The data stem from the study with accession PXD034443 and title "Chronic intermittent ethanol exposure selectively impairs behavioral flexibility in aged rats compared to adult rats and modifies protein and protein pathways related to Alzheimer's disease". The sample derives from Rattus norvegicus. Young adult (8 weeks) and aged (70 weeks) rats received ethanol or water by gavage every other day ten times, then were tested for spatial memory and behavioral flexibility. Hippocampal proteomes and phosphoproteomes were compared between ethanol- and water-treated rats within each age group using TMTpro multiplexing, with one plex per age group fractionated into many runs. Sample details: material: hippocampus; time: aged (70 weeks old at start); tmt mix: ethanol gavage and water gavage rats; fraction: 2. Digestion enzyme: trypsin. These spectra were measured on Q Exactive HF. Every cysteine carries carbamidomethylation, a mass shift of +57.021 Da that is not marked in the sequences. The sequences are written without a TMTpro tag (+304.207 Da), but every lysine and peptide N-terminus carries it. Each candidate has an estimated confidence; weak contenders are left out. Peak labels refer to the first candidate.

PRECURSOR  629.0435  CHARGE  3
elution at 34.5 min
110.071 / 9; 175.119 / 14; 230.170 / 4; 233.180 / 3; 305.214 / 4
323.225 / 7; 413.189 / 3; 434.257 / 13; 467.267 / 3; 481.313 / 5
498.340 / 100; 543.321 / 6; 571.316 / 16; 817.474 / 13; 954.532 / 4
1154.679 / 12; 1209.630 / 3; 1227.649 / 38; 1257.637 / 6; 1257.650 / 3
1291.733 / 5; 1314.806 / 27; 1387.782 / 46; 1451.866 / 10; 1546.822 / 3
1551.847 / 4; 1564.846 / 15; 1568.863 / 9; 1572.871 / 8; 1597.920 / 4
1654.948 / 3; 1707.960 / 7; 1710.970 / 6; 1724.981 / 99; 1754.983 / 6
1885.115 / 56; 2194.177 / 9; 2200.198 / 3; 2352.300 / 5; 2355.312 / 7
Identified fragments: 175.12: y1, 498.34: y4, 1314.81: y9, 1451.87: y10, 434.26: b1, 571.32: b2, 1387.78: b7, 1597.92: b9, 481.31: y4-NH3, 543.32: a2, 1885.12: prec, 817.47: internal PATKD, 110.07: imm H, 305.21: tag ion
Likeliest peptide: EHPATKDPLLR
Posterior probability: 99%
Mods: only the fixed ones | Calculated monoisotopic mass: 1884.1078 Da | Mass error: +0.4 ppm | Explained intensity: 54% | Protein match: Protein tweety homolog (Ttyh3, A0A0G2K0W3) | Species: Rattus norvegicus | Measured neutral mass: 1884.109 Da | Residues whose order the peaks leave open: P3-D7, P8-L9